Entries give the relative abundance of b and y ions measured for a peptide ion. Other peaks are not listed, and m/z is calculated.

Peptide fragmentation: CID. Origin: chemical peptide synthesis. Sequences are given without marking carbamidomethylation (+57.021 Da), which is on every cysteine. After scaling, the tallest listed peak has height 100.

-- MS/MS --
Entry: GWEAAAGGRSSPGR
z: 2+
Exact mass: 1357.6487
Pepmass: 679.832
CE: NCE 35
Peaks
493.760|100 = y11²⁺
1030.470|23 = b11
244.108|22 = b2
503.257|21 = y5
1184.544|18 = b13
856.406|18 = b9
329.193|16 = y3
416.225|12 = y4
558.281|11 = y12²⁺
373.151|10 = b3
515.225|8 = b5
943.438|7 = b10
773.401|7 = y8
915.476|7 = y10
844.438|6 = y9
586.262|6 = b6
444.188|6 = b4
387.204|5 = y8²⁺
458.241|5 = y10²⁺
643.283|5 = b7
422.723|4 = y9²⁺
358.694|3 = y7²⁺
659.358|3 = y6
986.513|3 = y11
651.321|3 = y13²⁺
700.305|2 = b8
716.380|2 = y7
1127.523|1 = b12
1115.555|1 = y12
472.223|1 = b10²⁺
232.140|1 = y2
564.265|1 = b12²⁺

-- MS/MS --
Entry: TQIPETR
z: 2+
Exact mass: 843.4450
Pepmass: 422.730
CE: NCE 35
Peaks
502.262|100 = y4
615.346|64 = y5
230.114|63 = b2
343.198|47 = b3
276.167|6 = y2
405.209|3 = y3
569.293|3 = b5
308.177|1 = y5²⁺
372.206|1 = y6²⁺
440.250|1 = b4
251.635|1 = y4²⁺
670.341|1 = b6
175.119|1 = y1
743.405|1 = y6

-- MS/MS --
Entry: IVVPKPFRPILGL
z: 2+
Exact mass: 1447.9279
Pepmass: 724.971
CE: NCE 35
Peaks
912.567|100 = y8
569.361|86 = y10²⁺
1137.714|58 = y10
618.895|43 = y11²⁺
668.429|11 = y12²⁺
668.445|11 = y6
520.834|8 = y9²⁺
1040.661|4 = y9
630.913|4 = b11²⁺
512.344|4 = y5
456.787|4 = y8²⁺
213.160|4 = b2
1236.783|3 = y11
312.228|3 = b3
937.598|3 = b8
659.424|2 = b12²⁺
574.371|2 = b10²⁺
815.514|1 = y7
781.497|1 = b7
1147.735|1 = b10
537.376|1 = b5
409.281|1 = b4
517.829|1 = b9²⁺
302.207|1 = y3
1260.819|1 = b11
391.252|1 = b7²⁺
1317.841|1 = b12
1335.851|1 = y12
634.429|1 = b6
469.303|1 = b8²⁺
415.292|1 = y4
408.261|1 = y7²⁺
1034.651|1 = b9

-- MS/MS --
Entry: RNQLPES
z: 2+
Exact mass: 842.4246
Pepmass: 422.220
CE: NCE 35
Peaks
512.294|100 = b4
332.145|84 = y3
738.389|22 = b6
369.698|21 = b6²⁺
305.177|7 = b5²⁺
399.210|4 = b3
445.229|3 = y4
609.347|1 = b5
256.651|1 = b4²⁺
235.092|1 = y2
271.151|1 = b2
573.288|1 = y5

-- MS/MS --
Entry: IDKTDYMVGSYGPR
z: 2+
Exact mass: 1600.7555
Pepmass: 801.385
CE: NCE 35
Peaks
687.330|100 = y12²⁺
636.310|89 = y6
1245.557|57 = y11
1029.482|52 = y9
735.378|51 = y7
866.419|47 = y8
736.351|45 = b6
867.392|43 = b7
1144.509|43 = y10
966.460|38 = b8
637.292|33 = b11²⁺
744.843|31 = y13²⁺
573.288|23 = b5
579.289|15 = y5
458.261|10 = b4
492.257|10 = y4
329.193|7 = y3
1023.482|7 = b9
357.213|7 = b3
1273.577|7 = b11
1110.514|5 = b10
1330.598|2 = b12
623.282|2 = y11²⁺
272.172|2 = y2
1373.652|2 = y12
572.758|1 = y10²⁺
512.244|1 = b9²⁺
1427.651|1 = b13
714.329|1 = b13²⁺
1488.679|1 = y13
229.118|1 = b2
368.193|1 = y7²⁺
434.199|1 = b7²⁺

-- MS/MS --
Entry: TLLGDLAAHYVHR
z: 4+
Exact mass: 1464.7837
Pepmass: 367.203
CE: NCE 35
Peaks
569.791|100 = y10²⁺
427.225|73 = y7²⁺
215.139|70 = b2
541.281|58 = y9²⁺
322.847|48 = y8³⁺
483.767|29 = y8²⁺
500.271|29 = b5
285.152|18 = y7³⁺
417.891|11 = y11³⁺
613.356|11 = b6
356.188|8 = y5²⁺
328.223|8 = b3
574.310|4 = y4
312.178|3 = y2
287.658|2 = y4²⁺
261.473|2 = y6³⁺
175.119|2 = y1
411.246|2 = y3
626.333|2 = y11²⁺
385.245|1 = b4
237.794|1 = y5³⁺
684.393|1 = b7
431.231|1 = b12³⁺
192.108|1 = y4³⁺
446.748|1 = b9²⁺
156.593|1 = y2²⁺
711.369|1 = y5
206.127|1 = y3²⁺
528.280|1 = b10²⁺
966.527|1 = y8
892.489|1 = b9
853.443|1 = y7